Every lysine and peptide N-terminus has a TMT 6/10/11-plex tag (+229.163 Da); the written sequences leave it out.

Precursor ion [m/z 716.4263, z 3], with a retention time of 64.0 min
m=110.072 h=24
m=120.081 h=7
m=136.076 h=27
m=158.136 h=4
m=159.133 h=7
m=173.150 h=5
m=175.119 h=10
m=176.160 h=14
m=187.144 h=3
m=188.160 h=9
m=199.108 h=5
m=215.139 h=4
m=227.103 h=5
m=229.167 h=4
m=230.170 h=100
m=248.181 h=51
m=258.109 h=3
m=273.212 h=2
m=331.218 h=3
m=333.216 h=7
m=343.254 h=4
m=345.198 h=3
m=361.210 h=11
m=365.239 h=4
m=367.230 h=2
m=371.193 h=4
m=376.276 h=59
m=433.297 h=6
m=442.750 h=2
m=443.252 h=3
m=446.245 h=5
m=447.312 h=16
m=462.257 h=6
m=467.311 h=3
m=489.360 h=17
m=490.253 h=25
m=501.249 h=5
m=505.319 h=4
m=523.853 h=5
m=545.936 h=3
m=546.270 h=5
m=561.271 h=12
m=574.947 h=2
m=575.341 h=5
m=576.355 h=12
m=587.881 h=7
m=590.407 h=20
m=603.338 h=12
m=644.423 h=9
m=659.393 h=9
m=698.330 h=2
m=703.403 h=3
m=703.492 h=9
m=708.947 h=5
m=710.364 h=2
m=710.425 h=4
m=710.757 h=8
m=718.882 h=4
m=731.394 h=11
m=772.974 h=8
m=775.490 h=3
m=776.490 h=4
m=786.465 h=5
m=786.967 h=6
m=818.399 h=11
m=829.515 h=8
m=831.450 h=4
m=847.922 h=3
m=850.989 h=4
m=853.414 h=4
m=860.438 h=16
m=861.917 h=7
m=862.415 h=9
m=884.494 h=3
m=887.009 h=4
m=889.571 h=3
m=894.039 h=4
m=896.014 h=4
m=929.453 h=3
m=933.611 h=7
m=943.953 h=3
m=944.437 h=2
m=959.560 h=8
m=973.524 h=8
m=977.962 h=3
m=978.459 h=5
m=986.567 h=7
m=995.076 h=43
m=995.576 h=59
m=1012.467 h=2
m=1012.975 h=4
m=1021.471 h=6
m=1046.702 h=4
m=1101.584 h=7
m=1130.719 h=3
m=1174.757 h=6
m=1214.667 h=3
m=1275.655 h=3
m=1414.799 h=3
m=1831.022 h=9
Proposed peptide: MELQEIQLKEAK, 50% or MEIQEIQLKEAK, 50%
I/L variants: identical fragment masses.
Neutral mass: 2146.257 Da
Peak labels under the best match:
intact tag 230.170
a(1)+ 333.216
b(1)+ 361.210
int. ELQ 371.193
y(1)+ 376.276
y(2)+ 447.312
a(2)+ 462.257
y(4)++ 467.311
b(2)+ 490.253
y(5)++ 523.853
a(3)+ 575.341
y(3)+ 576.355
y(6)++ 587.881
b(3)+ 603.338
y(7)++ 644.423
a(4)+ 703.403
y(8)++ 708.947
prec-H2O+++ 710.425
prec-NH3+++ 710.757
b(4)+ 731.394
y(9)++ 772.974
b(9)++ 786.465
b(9)++ 13C 786.967
y(10)++ 829.515
b(10)++ 850.989
b(5)+ 860.438
y(11)++ 894.039
y(4)+ 933.611
b(6)+ 973.524
y(5)+ 1046.702
b(7)+ 1101.584
y(6)+ 1174.757
b(8)+ 1214.667

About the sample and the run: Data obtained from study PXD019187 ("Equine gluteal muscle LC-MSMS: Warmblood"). Origin (species): Equus caballus. Peptides were generated by digestion with trypsin. Recorded on Q Exactive HF.